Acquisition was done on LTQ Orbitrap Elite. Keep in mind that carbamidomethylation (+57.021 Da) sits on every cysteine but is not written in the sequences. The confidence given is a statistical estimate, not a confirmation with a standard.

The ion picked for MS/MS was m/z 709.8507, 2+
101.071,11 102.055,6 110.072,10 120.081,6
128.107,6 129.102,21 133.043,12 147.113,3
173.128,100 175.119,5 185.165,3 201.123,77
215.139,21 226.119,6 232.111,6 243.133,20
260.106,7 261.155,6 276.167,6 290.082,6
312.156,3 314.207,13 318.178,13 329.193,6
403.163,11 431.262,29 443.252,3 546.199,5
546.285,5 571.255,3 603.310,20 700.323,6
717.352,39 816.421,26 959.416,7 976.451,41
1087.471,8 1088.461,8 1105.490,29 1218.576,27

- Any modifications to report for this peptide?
  No modifications to list.

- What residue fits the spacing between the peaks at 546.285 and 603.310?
  Difference 57.025, in line with glycine (G) (residue mass 57.021).

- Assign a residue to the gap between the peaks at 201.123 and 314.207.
  Between the peaks lies a gap of 113.084, matching leucine or isoleucine (L/I), for which the residue mass is 113.084.

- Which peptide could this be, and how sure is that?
  TVLECVNGDLGNK (prob. 99%)

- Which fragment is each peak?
  y1 at 147.113, y2 at 261.155, y3 at 318.178, y4 at 431.262, y5 at 546.285, y6 at 603.310, y7 at 717.352, y9 at 976.451, y10 at 1105.490, y11 at 1218.576, b2 at 201.123, b3 at 314.207, b4 at 443.252, y1-H2O at 129.102, y7-NH3 at 700.323, y9-NH3 at 959.416, y10-NH3 at 1088.461, a2 at 173.128, LE-CO internal at 215.139, CV-CO internal at 232.111, LE internal at 243.133, CV internal at 260.106, EC internal at 290.082, LEC internal at 403.163, immonium E at 102.055, immonium C(cam) at 133.043

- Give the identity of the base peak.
  m/z 173.128 is labelled a2, which refers to the first 2 residues (TV), charge 1+, minus CO.

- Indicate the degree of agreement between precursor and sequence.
  The error is -0.2 ppm relative to the theoretical m/z of 709.8508.

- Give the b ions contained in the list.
  b2, b3 and b4.